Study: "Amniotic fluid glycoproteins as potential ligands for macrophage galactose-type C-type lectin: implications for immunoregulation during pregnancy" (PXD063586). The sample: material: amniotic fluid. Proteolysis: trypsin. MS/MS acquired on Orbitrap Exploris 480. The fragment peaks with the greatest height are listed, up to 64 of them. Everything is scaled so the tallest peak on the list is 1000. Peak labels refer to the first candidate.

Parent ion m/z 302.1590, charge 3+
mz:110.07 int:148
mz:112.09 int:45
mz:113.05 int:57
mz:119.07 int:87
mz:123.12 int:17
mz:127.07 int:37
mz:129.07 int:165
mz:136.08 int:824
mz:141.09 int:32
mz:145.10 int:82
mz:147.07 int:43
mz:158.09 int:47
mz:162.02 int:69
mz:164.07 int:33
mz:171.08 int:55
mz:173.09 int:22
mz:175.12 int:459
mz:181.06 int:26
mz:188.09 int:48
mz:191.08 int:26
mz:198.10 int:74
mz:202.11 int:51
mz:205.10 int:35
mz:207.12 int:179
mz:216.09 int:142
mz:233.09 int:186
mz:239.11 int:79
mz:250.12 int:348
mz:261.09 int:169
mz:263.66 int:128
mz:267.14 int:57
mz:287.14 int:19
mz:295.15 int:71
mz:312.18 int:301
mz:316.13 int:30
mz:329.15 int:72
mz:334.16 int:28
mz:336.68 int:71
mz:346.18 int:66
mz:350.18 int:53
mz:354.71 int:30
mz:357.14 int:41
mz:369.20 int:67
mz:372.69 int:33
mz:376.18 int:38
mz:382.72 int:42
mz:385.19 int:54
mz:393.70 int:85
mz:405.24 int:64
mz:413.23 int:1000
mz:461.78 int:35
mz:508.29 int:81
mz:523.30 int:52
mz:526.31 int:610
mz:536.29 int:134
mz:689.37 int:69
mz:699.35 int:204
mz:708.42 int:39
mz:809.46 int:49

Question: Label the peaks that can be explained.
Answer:
413.23 y3
136.08 imm(Y)
526.31 y4
175.12 y1
312.18 y2
207.12 y3^2
110.07 imm(H)
263.66 y4^2
393.70 y6-17^2
508.29 y4-18
239.11 TH internal
336.68 y5-17^2
295.15 y2-17
689.37 y5
158.09 y1-17
112.09 imm(R-17)

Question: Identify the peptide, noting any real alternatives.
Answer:
#1 TNYLTHR [99%]

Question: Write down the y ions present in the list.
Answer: y1, y2, y3, y4 and y5.

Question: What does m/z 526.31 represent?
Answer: The peak at m/z 526.31 comes from y4, that is, the last 4 residues (LTHR), charge 1+.